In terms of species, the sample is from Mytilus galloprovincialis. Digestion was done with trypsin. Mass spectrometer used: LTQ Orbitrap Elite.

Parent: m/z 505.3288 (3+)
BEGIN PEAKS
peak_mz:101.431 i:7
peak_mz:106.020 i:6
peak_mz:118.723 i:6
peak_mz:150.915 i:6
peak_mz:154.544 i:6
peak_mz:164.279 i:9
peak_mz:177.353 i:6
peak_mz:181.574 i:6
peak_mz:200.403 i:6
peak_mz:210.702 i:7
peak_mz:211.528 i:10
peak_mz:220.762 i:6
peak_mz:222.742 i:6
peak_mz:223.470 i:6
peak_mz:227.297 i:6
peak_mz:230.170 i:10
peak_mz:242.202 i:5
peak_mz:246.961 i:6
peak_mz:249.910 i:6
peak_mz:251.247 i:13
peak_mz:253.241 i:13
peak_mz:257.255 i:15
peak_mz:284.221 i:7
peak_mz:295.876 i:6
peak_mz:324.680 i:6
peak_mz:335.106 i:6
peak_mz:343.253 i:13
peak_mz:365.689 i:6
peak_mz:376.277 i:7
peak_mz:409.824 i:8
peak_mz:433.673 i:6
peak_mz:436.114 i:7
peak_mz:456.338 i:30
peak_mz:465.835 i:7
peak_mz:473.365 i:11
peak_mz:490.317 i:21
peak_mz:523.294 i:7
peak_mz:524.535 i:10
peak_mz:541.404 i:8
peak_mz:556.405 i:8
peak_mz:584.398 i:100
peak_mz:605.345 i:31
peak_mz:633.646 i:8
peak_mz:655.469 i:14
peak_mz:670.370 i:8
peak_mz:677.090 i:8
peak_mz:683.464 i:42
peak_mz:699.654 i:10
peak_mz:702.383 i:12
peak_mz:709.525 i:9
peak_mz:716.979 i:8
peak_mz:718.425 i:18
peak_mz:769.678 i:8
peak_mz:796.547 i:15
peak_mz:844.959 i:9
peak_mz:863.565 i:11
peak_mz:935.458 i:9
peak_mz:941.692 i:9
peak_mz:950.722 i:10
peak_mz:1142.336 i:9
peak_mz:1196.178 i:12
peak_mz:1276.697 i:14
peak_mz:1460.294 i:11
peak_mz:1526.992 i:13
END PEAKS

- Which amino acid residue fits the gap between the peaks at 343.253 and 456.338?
  Measured gap 113.085 versus residue mass 113.084: a match to leucine or isoleucine (L/I).

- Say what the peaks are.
  376.277 y1 +K[TMT6plex], 490.317 y2 +N, 605.345 y3 +D, 718.425 y4 +L, 343.253 b1 +[TMT6plex]-I, 456.338 b2 +L, 584.398 b3 +Q, 683.464 b4 +V, 796.547 b5 +L, 556.405 a3, 655.469 a4, 230.170 whole tag

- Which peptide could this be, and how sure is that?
  [TMT6plex]-ILQVLLDNK[TMT6plex]
Estimated confidence: 99%
Alternative assignments: n/a

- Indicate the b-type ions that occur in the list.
  b1, b2, b3, b4 and b5.